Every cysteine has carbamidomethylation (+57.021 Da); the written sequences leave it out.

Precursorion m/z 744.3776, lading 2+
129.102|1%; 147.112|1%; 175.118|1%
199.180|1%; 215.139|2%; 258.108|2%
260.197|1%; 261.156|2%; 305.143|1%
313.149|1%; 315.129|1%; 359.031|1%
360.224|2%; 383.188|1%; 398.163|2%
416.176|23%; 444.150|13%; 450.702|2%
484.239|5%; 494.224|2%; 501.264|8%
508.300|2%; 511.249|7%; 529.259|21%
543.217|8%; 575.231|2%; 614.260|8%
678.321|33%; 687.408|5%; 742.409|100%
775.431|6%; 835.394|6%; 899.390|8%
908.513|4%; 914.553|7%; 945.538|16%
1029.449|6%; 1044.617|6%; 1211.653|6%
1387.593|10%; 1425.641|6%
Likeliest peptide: (+27.99)-YDHVAVGTGTVVNK, probability 85%; or other, probability 15%
PTMs: formylation on the N-terminus | Formula: C65H102N18O22 | Theoretical neutral mass: 1486.7416 Da | Precursor error: -0.6 ppm | Intensity explained: 20% | Bond coverage: 8 of 13 | Protein match: Geranylgeranyl diphosphate reductase, chloroplastic (CHLRE_01g050950v5, A8HNE8) | Protein positions: 293-306 | Taxon: Chlamydomonas reinhardtii
Identified fragments:
y(1)-18 129.102
y(1) 147.112
y(2) 261.156
y(3) 360.224
b(3) 444.150
b(4) 543.217
b(5) 614.260
y(8) 775.431
y(10) 945.538
b(10) 1029.449
y(11) 1044.617

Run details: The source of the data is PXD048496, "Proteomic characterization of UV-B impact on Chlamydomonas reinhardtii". Origin (species): Chlamydomonas reinhardtii. Recorded for this sample: material: cells, membrane-enriched pellet; treatment: control (UV-B blocked); time: 16 h; medium: High Salt Medium. Proteolysis was carried out with trypsin. Spectra from Q Exactive HF.